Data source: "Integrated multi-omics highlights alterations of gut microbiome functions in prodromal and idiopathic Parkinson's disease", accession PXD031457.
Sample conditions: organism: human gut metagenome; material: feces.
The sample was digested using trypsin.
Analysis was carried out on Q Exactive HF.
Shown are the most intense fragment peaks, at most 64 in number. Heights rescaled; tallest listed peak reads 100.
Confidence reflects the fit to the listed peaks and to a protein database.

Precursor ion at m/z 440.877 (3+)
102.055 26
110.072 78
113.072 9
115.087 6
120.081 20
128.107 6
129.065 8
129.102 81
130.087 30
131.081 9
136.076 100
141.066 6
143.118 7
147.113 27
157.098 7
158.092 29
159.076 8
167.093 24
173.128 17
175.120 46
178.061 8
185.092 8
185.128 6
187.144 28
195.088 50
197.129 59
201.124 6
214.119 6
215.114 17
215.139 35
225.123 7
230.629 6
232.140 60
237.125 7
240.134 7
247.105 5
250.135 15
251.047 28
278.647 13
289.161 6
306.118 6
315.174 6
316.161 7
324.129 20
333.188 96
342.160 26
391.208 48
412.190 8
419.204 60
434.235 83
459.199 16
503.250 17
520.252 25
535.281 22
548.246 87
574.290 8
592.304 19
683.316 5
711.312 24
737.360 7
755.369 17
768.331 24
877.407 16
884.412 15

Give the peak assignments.
a1 = 102.055 | imm H = 110.072 | int(GT-28) = 131.081 | imm Y = 136.076 | int(GT-18) = 141.066 | y1-17 = 158.092 | int(GT) = 159.076 | int(GH-28) = 167.093 | y1 = 175.120 | int(GH) = 195.088 | y2-17 = 215.114 | a2 = 215.139 | b2-18 = 225.123 | y2 = 232.140 | int(GHE-18) = 306.118 | y3-18 = 315.174 | y3-17 = 316.161 | int(GHE) = 324.129 | y3 = 333.188 | b4-18 = 419.204 | y4 = 434.235 | y5 = 535.281 | b5-18 = 548.246 | y6-18 = 574.290 | y6 = 592.304 | b6-18 = 711.312 | y7-18 = 737.360 | y7 = 755.369 | b7-18 = 768.331 | y8 = 884.412

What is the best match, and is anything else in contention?
ELGHEYGTTTGR
Estimated probability: 99%

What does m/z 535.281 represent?
The ion y5 gives the peak at m/z 535.281; it corresponds to the last 5 residues (TTTGR), charge 1+.